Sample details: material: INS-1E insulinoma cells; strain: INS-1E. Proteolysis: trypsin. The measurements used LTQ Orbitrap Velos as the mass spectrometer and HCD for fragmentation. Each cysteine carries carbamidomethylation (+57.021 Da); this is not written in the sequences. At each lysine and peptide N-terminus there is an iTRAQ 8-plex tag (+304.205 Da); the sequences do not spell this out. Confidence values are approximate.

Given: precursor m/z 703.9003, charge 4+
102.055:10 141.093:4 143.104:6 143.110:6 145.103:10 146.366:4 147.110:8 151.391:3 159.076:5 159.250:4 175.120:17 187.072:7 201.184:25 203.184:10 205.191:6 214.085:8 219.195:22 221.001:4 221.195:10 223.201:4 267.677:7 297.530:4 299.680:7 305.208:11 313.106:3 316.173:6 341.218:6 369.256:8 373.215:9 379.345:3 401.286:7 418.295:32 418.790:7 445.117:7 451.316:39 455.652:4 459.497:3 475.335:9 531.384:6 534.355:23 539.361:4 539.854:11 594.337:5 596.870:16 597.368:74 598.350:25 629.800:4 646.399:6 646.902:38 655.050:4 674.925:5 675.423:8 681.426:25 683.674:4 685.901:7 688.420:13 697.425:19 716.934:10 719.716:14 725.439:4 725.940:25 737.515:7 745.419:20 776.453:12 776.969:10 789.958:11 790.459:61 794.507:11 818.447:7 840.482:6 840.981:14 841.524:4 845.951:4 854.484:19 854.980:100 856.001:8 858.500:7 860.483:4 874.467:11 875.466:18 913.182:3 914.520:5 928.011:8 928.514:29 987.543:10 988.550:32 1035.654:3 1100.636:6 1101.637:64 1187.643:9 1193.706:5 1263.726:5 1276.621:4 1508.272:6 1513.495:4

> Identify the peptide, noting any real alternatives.
KVLEDVTGEEFVLFM(ox)K - almost certain, 99%

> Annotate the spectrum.
102.055 (imm E) | 159.076 (internal TG) | 187.072 (internal GE) | 267.677 (y(2)-CH4SO++) | 299.680 (y(2)++) | 305.208 (whole tag) | 341.218 (y(3)-CH4SO++) | 369.256 (b(1)++) | 373.215 (y(3)++) | 418.790 (b(2)++) | 451.316 (y(1)) | 475.335 (b(3)++) | 534.355 (y(2)-CH4SO) | 539.854 (b(4)++) | 597.368 (b(5)++) | 598.350 (y(2)) | 646.902 (b(6)++) | 681.426 (y(3)-CH4SO) | 688.420 (b(7)-H2O++) | 697.425 (b(7)++) | 716.934 (b(8)-H2O++) | 725.940 (b(8)++) | 737.515 (b(1)) | 745.419 (y(3)) | 790.459 (b(9)++) | 794.507 (y(4)-CH4SO) | 840.482 (y(4)-H2O) | 854.980 (b(10)++) | 858.500 (y(4)) | 928.514 (b(11)++)

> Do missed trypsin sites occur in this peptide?
1, C-terminal to K1.

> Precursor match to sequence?
The calculated m/z is 703.9038, so the error is -5.0 ppm.

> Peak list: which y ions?
y1, y2, y3 and y4.